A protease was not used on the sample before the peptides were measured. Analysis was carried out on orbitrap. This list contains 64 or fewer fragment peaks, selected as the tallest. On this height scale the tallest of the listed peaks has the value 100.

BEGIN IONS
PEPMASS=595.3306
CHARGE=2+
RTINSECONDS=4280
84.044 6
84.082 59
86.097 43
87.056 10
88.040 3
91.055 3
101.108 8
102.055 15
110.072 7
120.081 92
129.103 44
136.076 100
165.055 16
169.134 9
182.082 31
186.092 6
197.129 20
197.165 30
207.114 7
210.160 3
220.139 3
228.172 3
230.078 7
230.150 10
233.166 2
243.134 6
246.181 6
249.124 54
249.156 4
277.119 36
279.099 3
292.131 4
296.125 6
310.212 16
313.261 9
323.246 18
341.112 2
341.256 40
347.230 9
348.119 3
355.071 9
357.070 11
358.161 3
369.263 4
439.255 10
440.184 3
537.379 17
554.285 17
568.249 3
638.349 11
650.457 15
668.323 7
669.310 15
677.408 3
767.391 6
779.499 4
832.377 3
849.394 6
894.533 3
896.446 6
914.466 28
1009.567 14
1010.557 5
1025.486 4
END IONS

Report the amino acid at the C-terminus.
That is tyrosine (Y).

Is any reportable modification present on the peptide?
No.

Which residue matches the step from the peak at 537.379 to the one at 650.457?
A gap of 113.078 fits leucine or isoleucine (L/I), residue mass 113.084.

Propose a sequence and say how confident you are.
KVIPVLEDNY
Confidence in the match: almost certain, 99%

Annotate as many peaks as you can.
84.044 imm(E-H2O) | 84.082 imm(K-NH3) | 86.097 imm(L/I) | 87.056 imm(N) | 88.040 imm(D) | 101.108 a1 | 102.055 imm(E) | 136.076 imm(Y) | 182.082 y1 | 210.160 b2-H2O | 228.172 b2 | 279.099 y2-NH3 | 296.125 y2 | 310.212 internal VIP | 313.261 a3 | 323.246 b3-H2O | 341.256 b3 | 358.161 internal LED | 439.255 b8-NH3²⁺ | 537.379 b5 | 554.285 internal PVLED | 650.457 b6 | 668.323 internal PVLEDN | 779.499 b7 | 832.377 y7-NH3 | 849.394 y7 | 894.533 b8
Apparently also in the isolation window: FEFEYQTKV, charge 2, m/z 595.79; its peaks: 246.181 y2 | 277.119 b2 | 347.230 y3 | 638.349 y5 | 767.391 y6 | 914.466 y7